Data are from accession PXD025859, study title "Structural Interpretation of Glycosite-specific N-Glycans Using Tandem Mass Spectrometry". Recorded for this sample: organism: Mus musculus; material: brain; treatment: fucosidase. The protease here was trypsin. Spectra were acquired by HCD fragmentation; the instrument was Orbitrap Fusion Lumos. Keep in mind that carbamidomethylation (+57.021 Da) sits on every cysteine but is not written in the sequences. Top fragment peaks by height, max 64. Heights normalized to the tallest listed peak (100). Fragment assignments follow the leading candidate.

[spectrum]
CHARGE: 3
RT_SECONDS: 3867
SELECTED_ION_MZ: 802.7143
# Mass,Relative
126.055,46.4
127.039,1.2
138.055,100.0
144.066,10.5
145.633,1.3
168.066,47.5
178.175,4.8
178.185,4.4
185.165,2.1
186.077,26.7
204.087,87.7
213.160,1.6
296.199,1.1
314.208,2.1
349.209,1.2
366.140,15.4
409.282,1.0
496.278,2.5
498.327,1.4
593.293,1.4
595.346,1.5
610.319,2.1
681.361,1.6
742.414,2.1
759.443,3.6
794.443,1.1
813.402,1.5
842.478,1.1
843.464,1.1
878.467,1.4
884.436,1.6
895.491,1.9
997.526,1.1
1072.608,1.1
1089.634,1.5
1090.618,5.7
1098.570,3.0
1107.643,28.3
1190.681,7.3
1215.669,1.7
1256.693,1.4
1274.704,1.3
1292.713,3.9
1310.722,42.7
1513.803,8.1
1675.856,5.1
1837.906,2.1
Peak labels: [(349.209, "y3"), (496.278, "y4"), (610.319, "y5"), (681.361, "y6"), (794.443, "y7"), (895.491, "y8"), (213.160, "b2"), (314.208, "b3"), (498.327, "b5"), (759.443, "b7"), (593.293, "y5-17"), (878.467, "y8-17"), (296.199, "b3-18"), (409.282, "b4-18"), (595.346, "b6-17"), (742.414, "b7-17"), (842.478, "b8-18"), (843.464, "b8-17"), (185.165, "a2"), (138.055, "oxonium HexNAc fragment"), (144.066, "oxonium HexNAc fragment"), (168.066, "oxonium HexNAc-2H2O"), (186.077, "oxonium HexNAc-H2O"), (204.087, "oxonium HexNAc"), (366.140, "oxonium HexHexNAc"), (1107.643, "Y0"), (1310.722, "Y1"), (1513.803, "Y2"), (1675.856, "Y3"), (1837.906, "Y4")]
ID: VLTLAN(+1298.48)FTTK
Match confidence: very likely
Molecular formula: C101H168N16O50 | Intensity explained: 82% | Cleavages seen: 6 of 9 | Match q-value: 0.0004 | Source protein: Thy-1 membrane glycoprotein (Thy1, P01831) | Protein positions: 89-98 | Taxon: Mus musculus | Precursor neutral mass: 2405.121 Da | Stretches of unproven order: V1-L2, T8-K10